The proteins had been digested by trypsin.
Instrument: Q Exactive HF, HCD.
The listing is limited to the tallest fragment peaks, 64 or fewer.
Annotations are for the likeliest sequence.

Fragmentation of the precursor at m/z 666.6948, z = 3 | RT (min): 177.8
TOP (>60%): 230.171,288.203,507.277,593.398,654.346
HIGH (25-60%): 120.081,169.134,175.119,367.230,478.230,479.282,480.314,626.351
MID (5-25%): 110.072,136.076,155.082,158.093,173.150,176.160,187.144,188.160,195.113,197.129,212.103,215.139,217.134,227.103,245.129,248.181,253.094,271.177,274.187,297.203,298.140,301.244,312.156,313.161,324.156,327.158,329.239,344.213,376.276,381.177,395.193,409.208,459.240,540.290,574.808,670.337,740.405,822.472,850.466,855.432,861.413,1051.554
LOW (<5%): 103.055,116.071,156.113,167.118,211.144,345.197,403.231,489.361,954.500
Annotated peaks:
- 175.119: y(1)+
- 288.203: y(2)+
- 403.231: y(3)+
- 540.290: y(4)+
- 740.405: y(6)+
- 855.432: y(7)+
- 954.500: y(8)+
- 1051.554: y(9)+
- 574.808: y(10)++
- 344.213: b(2)+
- 507.277: b(3)+
- 654.346: b(4)+
- 850.466: b(6)+
- 158.093: y(1)-NH3+
- 271.177: y(2)-NH3+
- 479.282: a(3)+
- 626.351: a(4)+
- 822.472: a(6)+
- 167.118: int(PP-CO)
- 169.134: int(PV-CO)
- 195.113: int(PP)
- 197.129: int(PV)
- 217.134: int(FP-CO)
- 245.129: int(FP)
- 253.094: int(HD)
- 312.156: int(PVD)
- 409.208: int(PPVD)
- 110.072: H immonium
- 120.081: F immonium
- 136.076: Y immonium
- 230.171: cleaved tag
Best hit: [+229.1629]-GGYFPVPPVDSLHDLR
Confidence: near certain, 99%
Lower-ranked matches: n/a
Mods: a TMT 6/10/11-plex tag on the N-terminus
Formula: C90[13C]4H141N22[15N]O25
Precursor mass error: +2.6 ppm
Backbone bonds with an ion: 12 of 15
Order taken from the database: G1-G2, P5-V6, S11-L12